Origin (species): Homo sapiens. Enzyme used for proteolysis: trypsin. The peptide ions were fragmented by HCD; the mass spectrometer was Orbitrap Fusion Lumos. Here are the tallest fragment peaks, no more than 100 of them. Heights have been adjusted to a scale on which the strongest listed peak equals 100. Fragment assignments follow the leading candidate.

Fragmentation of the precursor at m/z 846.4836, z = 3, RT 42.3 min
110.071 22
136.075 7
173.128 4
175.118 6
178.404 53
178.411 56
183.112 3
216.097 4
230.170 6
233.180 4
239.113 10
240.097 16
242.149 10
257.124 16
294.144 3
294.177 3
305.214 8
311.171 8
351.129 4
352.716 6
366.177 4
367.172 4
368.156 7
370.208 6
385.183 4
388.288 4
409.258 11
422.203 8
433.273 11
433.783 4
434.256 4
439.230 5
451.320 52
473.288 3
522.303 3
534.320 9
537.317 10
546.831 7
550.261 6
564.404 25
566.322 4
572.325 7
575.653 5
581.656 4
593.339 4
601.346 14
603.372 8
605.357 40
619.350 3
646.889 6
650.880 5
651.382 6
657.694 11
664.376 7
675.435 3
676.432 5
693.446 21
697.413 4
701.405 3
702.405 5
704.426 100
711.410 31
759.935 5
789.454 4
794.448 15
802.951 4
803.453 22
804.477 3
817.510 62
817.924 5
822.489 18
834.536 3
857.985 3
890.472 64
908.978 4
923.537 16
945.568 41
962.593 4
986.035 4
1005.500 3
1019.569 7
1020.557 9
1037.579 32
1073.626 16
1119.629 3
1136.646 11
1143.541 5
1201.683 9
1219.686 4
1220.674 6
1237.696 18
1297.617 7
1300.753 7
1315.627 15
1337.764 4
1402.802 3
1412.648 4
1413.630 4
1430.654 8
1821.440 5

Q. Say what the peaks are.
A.
m/z 451.320: y1
m/z 564.404: y2
m/z 693.446: y3
m/z 822.489: y4
m/z 923.537: y5
m/z 1037.579: y6
m/z 1136.646: y7
m/z 1237.696: y8
m/z 619.350: y8++
m/z 433.273: b1
m/z 534.320: b2
m/z 605.357: b3
m/z 704.426: b4
m/z 817.510: b5
m/z 945.568: b6
m/z 1073.626: b7
m/z 1201.683: b8
m/z 1300.753: b9
m/z 675.435: y3-H2O
m/z 804.477: y4-H2O
m/z 1019.569: y6-H2O
m/z 1020.557: y6-NH3
m/z 1119.629: y7-NH3
m/z 1219.686: y8-H2O
m/z 1220.674: y8-NH3
m/z 676.432: a4
m/z 216.097: internal NT
m/z 242.149: internal LQ
m/z 257.124: internal QQ
m/z 370.208: internal LQQ
m/z 385.183: internal QQQ
m/z 305.214: intact tag

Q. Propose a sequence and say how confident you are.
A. [TMTpro]-QTAVLQQQVTVNTEELK[TMTpro]
Confidence: near certain

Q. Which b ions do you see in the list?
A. b1, b2, b3, b4, b5, b6, b7, b8 and b9.

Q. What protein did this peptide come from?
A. Keratin, type I cytoskeletal 20 (KRT20, P35900), residues 264 to 280.